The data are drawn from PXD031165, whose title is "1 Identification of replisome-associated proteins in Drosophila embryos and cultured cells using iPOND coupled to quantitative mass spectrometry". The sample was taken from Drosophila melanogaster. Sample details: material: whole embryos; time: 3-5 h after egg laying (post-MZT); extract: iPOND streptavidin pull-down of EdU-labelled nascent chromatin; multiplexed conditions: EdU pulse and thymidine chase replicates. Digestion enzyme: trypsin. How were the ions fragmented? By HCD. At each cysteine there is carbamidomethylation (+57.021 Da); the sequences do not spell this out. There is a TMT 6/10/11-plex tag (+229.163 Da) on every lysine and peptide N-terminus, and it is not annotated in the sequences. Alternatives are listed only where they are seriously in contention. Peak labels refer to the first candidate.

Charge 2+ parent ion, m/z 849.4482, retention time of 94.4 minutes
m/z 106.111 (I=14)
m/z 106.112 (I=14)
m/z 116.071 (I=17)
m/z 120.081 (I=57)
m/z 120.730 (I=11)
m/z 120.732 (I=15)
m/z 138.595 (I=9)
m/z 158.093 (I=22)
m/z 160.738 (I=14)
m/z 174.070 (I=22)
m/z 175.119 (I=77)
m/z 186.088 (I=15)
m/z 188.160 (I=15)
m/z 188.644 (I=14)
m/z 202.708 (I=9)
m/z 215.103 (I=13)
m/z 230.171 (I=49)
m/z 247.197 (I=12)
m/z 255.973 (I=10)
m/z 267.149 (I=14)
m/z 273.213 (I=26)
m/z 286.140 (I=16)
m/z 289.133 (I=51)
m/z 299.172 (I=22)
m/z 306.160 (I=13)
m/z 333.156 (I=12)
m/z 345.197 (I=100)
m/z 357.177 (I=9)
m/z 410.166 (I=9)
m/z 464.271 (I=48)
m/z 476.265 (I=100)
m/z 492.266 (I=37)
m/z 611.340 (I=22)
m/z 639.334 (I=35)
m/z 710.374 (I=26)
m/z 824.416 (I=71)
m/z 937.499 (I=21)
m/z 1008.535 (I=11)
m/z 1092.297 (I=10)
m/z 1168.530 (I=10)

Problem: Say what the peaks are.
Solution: 175.12: y1 +R; 306.16: y2 +M; 476.27: y4 +AV; 345.20: b1 +D; 492.27: b2 +F; 639.33: b3 +F; 710.37: b4 +A; 824.42: b5 +N; 937.50: b6 +L; 1008.54: b7 +A; 158.09: y1-NH3; 289.13: y2-NH3; 464.27: a2; 611.34: a3; 186.09: int(AN); 215.10: int(VD); 286.14: int(AVD); 299.17: int(ANL); 333.16: int(FAN); 357.18: int(AVDA); 120.08: immonium F; 230.17: intact tag

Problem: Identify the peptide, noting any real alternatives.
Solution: DFFANLAVDAVMR
Estimated confidence: confident

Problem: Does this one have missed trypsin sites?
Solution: It has none.

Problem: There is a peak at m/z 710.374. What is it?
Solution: m/z 710.374 is identified as b4, representing the first 4 residues (DFFA), charge 1+.

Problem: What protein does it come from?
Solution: T-complex protein 1 subunit beta (CCT2, Q9W392), residues 177 to 189.